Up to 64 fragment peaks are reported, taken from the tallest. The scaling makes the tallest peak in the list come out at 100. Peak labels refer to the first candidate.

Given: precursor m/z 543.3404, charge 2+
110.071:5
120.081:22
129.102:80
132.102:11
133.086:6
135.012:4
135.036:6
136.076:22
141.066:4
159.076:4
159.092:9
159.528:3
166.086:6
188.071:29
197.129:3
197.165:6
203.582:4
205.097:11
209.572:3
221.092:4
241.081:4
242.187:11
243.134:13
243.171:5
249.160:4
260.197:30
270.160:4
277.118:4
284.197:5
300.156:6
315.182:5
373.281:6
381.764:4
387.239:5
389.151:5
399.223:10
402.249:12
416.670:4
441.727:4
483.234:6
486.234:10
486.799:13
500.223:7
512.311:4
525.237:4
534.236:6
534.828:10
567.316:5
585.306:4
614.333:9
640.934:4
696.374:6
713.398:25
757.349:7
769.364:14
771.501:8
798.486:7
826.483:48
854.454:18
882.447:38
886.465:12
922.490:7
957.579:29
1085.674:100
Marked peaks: [(132.102, "y1 +L"), (260.197, "y2 +K"), (373.281, "y3 +I"), (771.501, "y7"), (957.579, "y8 +W"), (315.182, "b2 +KW"), (614.333, "b5 +DAL"), (713.398, "b6 +V"), (826.483, "b7 +I"), (242.187, "y2-H2O"), (243.171, "y2-NH3"), (483.234, "b4-H2O"), (696.374, "b6-NH3"), (798.486, "a7"), (534.828, "precursor-NH3²⁺"), (1085.674, "precursor"), (284.197, "internal-ALV"), (300.156, "internal-DAL"), (399.223, "internal-DALV"), (486.234, "internal-WDAL"), (159.092, "imm(W)")]
Suggested sequence: KWDALVIKL [99%]
Mods: none; Chemical formula: C53H88N12O12; Share of listed intensity explained: 45%; Cleavages seen: 6 of 8; Protein: StAR-related lipid transfer protein 7, mitochondrial (STARD7, Q9NQZ5); Position in protein: 191-199

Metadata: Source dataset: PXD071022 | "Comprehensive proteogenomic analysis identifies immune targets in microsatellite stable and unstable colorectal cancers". Source organism: Homo sapiens. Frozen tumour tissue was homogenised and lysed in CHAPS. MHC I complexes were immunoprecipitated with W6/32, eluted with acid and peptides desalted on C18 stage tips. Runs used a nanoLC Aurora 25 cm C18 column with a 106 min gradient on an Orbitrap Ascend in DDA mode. Experimental condition: material: primary tumor tissue (sigmoid colon); clinical group: colon adenocarcinoma; extract: HLA class I peptides (W6/32 immunoprecipitation). The peptides were not produced by a protease digestion step. Source instrument: Orbitrap Ascend.